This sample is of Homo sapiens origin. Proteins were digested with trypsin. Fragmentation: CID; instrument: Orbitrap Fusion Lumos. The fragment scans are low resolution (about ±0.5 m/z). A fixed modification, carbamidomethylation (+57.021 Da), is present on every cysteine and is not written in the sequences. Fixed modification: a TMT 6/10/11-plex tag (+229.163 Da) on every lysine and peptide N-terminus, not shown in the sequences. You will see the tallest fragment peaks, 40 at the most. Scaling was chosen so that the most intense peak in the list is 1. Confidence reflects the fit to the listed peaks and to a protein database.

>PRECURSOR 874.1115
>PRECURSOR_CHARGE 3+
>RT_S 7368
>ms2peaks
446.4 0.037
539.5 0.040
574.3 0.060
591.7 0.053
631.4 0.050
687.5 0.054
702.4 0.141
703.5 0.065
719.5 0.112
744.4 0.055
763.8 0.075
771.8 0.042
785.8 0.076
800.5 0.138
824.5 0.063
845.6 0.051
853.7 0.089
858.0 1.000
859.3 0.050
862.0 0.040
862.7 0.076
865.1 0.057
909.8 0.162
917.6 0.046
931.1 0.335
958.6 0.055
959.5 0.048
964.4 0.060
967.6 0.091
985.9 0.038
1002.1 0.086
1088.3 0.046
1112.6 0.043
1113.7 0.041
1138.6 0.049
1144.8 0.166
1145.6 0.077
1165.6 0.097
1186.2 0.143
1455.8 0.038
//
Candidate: MGPDGLPVDASSVSNNYIQTLGR
Probability correct: 90%
Other candidates: n/a
Modified residues: only the fixed ones
Calculated monoisotopic mass: 2619.3166 Da
Mass error: -1.5 ppm
Protein: Catenin delta-1 (CTNND1, O60716)
Position in protein: 158-180
Organism: Homo sapiens
Observed mass: 2619.313 Da
Peptide ends: one end was not made by the enzyme
What each peak is: b21-H2O^2+ at 1186.2, b6 at 800.5, b13-H2O^2+ at 719.5, y10 at 1165.6, y18^2+ or b17^2+ at 967.6, y16-H2O^2+ at 853.7, y16^2+ at 862.7, y8 at 964.4, y5 at 574.3, b20^2+ at 1138.6, b13 at 1455.8, y4 at 446.4